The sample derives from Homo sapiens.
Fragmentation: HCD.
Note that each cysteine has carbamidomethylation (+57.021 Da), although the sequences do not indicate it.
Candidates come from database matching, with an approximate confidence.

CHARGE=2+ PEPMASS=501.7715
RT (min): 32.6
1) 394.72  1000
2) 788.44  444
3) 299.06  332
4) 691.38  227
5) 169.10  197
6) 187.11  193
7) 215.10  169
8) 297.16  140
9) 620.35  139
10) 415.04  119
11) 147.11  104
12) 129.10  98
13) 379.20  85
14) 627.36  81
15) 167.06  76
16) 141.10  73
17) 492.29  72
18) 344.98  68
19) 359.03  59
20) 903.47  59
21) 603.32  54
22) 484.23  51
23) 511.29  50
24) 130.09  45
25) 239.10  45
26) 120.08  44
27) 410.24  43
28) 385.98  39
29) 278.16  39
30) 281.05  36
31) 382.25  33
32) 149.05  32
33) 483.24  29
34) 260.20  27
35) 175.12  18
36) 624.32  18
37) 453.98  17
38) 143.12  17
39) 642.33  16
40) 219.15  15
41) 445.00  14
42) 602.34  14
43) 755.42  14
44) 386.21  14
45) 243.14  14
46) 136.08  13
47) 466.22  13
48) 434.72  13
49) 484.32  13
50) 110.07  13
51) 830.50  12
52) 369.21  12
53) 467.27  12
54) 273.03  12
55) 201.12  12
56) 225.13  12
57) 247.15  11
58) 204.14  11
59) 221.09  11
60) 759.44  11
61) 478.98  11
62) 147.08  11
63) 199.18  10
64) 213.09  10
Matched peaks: y1 +K (147.11), y2 +M (278.16), y3 +T (379.20), y4 +I (492.29), y5 +Q (620.35), y6 +A (691.38), y7 +P (788.44), y7^2+ (394.72), y8 +D (903.47), b2 +VD (215.10), y1-18 (129.10), y1-17 (130.09), y5-18 (602.34), y5-17 (603.32), y7-17^2+ (386.21), a2 (187.11), internal PA-28 (141.10), internal PA (169.10), internal DP (213.09), internal PAQ (297.16), internal PAQI (410.24), internal PAQIT (511.29), internal PAQITM (642.33)
Top candidate: VDPAQITMK (confident)
Calculated monoisotopic mass: 1001.5216 Da | Explained intensity: 70% | Cleavages seen: 8 of 8 | Protein match: Ribonucleoside-diphosphate reductase large subunit (RRM1, P23921) | Organism: Homo sapiens | Order not fixed by the main ion series: none